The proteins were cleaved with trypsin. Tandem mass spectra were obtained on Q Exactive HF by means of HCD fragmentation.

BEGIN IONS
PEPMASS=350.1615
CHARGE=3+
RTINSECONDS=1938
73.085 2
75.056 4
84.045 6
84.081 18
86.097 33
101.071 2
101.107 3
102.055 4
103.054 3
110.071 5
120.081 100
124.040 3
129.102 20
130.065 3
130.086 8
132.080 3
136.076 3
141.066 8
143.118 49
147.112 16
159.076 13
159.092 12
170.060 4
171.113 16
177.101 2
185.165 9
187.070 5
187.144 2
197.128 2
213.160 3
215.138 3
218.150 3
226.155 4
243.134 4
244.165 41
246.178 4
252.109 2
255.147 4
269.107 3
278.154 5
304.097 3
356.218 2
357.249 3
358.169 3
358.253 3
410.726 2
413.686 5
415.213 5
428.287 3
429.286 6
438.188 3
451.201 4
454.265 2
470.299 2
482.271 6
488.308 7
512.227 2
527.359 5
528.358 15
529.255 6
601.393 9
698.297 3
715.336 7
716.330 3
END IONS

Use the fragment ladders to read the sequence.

Since the precursor at m/z 350.1615 has charge 3+, its neutral mass is 1047.463 Da.

Beginning at water plus a proton (19.018), read the y ions from the C-terminus:
y1 147.112: +128.094 = K
y2 278.154: +131.042 = M
y3 415.213: +137.059 = H
y4 529.255: +114.042 = N
y5 715.336: +186.081 = W
Remaining mass between the last y ion and MH+: 333.13 = a gap, perhaps F + W, or M(+15.99) + W

These steps get as far as (333.13 Da)WNHMK, leaving the gaps open.

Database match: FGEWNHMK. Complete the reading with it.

333.13 Da is FGE, whose residues add up to 333.132.
Whole peptide: calculated 1047.460 Da, measured 1047.463.

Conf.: high
Fragment assignments: 147.112 (y1+ +K), 278.154 (y2+ +M), 415.213 (y3+ +H), 529.255 (y4+ +N), 715.336 (y5+ +W), 358.169 (y5++), 451.201 (y7++ +GE), 129.102 (y1-H2O+), 130.086 (y1-NH3+), 512.227 (y4-NH3+), 698.297 (y5-NH3+), 413.686 (y6-H2O++), 177.101 (a2+), 438.188 (int. WNH), 84.045 (imm(E-H2O)), 84.081 (imm(K-NH3)), 101.107 (imm(K)), 102.055 (imm(E)), 110.071 (imm(H)), 120.081 (imm(F)), 159.092 (imm(W))